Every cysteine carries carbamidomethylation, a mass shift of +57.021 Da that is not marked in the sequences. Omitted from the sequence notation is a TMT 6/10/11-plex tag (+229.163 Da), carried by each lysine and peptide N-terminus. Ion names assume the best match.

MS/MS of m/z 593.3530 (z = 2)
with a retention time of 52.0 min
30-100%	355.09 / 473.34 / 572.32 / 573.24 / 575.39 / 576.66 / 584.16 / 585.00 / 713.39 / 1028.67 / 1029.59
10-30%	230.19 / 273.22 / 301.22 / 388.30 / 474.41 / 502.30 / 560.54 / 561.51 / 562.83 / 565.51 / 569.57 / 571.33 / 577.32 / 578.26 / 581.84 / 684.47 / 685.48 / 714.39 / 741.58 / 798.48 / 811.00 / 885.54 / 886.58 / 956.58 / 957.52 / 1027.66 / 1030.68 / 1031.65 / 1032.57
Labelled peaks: 273.22: a1, 301.22: b1, 388.30: b2, 473.34: y2, 474.41: y2 13C, 502.30: b4, 571.33: a5, 584.16: p-H2O^2, 684.47: y4, 713.39: b6, 714.39: b6 13C, 741.58: y5, 798.48: y6, 885.54: y7
Proposed peptide: ASGGPNPK - 0.99
Modified residues: only the fixed ones | Mass error: -0.4 ppm | Backbone bonds with an ion: 5 of 7 | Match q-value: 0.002

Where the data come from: Organism of origin: Homo sapiens. Proximity-labeling proteomics compared the interaction partners of the closely related G protein subunits Gαi1 and Gαi2 to explain why Gαi1 engages targets such as PDZ-RhoGEF more strongly. Labeled proteins were digested on bead, multiplexed with TMT 11-plex and fractionated, so each run mixes all conditions. Digestion enzyme: trypsin. Mass spectrometer Orbitrap Fusion, fragmentation CID. Fragment masses are of low resolution, good to about 0.5 m/z.